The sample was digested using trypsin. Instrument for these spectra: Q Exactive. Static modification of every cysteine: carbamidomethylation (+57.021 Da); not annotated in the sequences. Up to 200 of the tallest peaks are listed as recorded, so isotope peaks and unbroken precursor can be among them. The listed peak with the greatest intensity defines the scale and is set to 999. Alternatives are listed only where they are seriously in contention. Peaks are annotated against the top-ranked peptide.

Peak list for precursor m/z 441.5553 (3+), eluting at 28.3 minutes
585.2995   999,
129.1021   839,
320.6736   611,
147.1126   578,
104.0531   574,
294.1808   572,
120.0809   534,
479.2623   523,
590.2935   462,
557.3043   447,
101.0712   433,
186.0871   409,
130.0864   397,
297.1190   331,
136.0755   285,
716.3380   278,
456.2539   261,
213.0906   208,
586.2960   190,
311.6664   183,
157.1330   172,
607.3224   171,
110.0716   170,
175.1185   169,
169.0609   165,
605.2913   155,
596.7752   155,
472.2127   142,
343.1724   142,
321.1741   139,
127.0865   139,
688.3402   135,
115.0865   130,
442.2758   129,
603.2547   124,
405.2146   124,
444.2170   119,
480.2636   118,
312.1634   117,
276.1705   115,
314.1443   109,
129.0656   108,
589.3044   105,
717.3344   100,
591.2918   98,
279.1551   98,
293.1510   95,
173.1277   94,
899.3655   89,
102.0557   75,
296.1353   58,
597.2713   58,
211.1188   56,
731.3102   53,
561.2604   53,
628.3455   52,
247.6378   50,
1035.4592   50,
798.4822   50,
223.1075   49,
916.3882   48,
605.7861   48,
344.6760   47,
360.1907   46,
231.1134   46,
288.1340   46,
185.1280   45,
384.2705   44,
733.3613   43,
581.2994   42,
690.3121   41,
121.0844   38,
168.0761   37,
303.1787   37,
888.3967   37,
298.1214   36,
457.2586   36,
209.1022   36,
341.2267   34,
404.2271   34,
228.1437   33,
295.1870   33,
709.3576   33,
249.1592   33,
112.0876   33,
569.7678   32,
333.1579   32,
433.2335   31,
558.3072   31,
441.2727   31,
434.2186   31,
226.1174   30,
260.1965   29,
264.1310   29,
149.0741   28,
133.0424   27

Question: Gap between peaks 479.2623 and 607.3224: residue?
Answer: A residue mass of 128.0586, that of glutamine (Q), matches the observed gap of 128.0601.

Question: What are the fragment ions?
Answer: imm. Q at 101.0712 | imm. E at 102.0557 | imm. M at 104.0531 | imm. R-NH3 at 112.0876 | imm. F at 120.0809 | imm. F 13C at 121.0844 | y1-H2O at 129.1021 | y1-NH3 at 130.0864 | y1 at 147.1126 | a2 at 157.1330 | b2 at 185.1280 | internal-QG at 186.0871 | internal-AR at 228.1437 | y2-H2O at 276.1705 | b5++ at 293.1510 | y2 at 294.1808 | y2 13C at 295.1870 | internal-QGQ at 314.1443 | internal-GQF at 333.1579 | b3 at 341.2267 | internal-ARD at 343.1724 | y3-H2O at 404.2271 | y3-NH3 at 405.2146 | b4 at 456.2539 | b4 13C at 457.2586 | internal-ARDE at 472.2127 | y4 at 479.2623 | y4 13C at 480.2636 | a5 at 557.3043 | a5 13C at 558.3072 | y9-NH3++ at 561.2604 | y9++ at 569.7678 | b5 at 585.2995 | y5-NH3 at 590.2935 | y5-NH3 13C at 591.2918 | y10-NH3++ at 596.7752 | y10-NH3++ 13C at 597.2713 | y10++ at 605.2913 | y5 at 607.3224 | a6 at 688.3402 | b6 at 716.3380

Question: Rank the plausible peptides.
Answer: LARDEMQGQFK - 99%

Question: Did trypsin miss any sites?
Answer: Yes, 1; the enzyme did not cut after R3.

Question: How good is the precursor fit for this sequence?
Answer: The calculated m/z equals 441.5556; accordingly, the error equals -0.6 ppm.

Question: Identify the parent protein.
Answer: Myosin motor domain-containing protein (DPMN_026642, A0A9D4RDQ0), residues 1559 to 1569.

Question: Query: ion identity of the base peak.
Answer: m/z 585.2995 corresponds to b5, i.e. the first 5 residues (LARDE), charge 1+.